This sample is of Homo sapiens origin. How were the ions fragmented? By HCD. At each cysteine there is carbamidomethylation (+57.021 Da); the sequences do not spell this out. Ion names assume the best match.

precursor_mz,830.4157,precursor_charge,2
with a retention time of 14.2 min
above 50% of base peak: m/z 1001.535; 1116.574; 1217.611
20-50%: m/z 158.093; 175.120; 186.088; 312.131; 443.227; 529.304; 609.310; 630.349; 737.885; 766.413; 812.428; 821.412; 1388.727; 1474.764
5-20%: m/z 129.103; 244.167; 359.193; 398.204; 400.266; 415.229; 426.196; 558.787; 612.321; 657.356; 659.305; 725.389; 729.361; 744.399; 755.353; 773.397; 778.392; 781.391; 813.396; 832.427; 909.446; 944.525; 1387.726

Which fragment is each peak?
y(2)+	244.167
y(3)+	400.266
y(4)+	529.304
y(5)+	657.356
y(6)+	744.399
y(8)+	944.525
y(9)+	1001.535
y(10)+	1116.574
y(10)++	558.787
y(11)+	1217.611
y(11)++	609.310
y(13)+	1387.726
y(14)+	1474.764
y(14)++	737.885
y(15)++	773.397
b(2)+	186.088
b(5)+	443.227
b(7)+	659.305
y(1)-H2O+	129.103
y(14)-NH3++	729.361
b(4)-H2O+	312.131
b(5)-NH3+	426.196
a(2)+	158.093
a(5)+	415.229
p-H2O++	821.412
internal-SGLT	359.193

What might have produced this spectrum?
- NASGLTN[Deamidated]GLSSQERPK (very strong, 99%)

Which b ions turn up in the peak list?
b2, b5 and b7.

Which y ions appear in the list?
y2, y3, y4, y5, y6, y8, y9, y10, y11, y13, y14 and y15.

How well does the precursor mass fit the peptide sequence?
The deviation from the calculated m/z of 830.4185 is -3.3 ppm.

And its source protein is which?
Pleckstrin homology domain-containing family A member 6 (PLEKHA6, Q9Y2H5), residues 792 to 807.